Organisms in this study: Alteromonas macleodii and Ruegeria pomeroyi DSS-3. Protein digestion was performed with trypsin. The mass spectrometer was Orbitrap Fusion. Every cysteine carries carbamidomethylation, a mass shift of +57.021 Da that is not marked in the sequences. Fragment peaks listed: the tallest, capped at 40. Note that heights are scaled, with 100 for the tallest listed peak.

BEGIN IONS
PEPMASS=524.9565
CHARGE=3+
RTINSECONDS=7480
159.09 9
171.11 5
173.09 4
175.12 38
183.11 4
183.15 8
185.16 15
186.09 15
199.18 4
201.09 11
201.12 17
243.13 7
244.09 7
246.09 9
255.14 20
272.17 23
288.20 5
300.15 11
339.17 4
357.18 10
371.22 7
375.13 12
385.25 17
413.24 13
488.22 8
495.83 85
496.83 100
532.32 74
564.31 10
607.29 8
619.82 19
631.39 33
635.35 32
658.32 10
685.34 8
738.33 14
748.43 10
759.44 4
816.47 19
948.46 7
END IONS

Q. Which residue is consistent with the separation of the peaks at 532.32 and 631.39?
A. They sit 99.07 apart, and that matches valine (V) (residue mass 99.07).

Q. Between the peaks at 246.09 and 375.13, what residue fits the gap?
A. A gap of 129.04 fits glutamate (E), residue mass 129.04.

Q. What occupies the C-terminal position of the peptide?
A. The residue is arginine (R).

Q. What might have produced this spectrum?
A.
#1 MNELVAVGQVFLPR	99%

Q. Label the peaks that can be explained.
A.
- y1, 175.12
- b2, 246.09
- y2-NH3, 255.14
- y2, 272.17
- internal NEL-H2O, 339.17
- internal NEL, 357.18
- b3, 375.13
- y3, 385.25
- b4, 488.22
- y4, 532.32
- y5, 631.39
- b6, 658.32
- y7, 816.47
Probably co-isolated: ADLLAFLER (2+, m/z 524.30): b3 300.15, b4 413.24, y4 564.31, y5 635.35, y6 748.43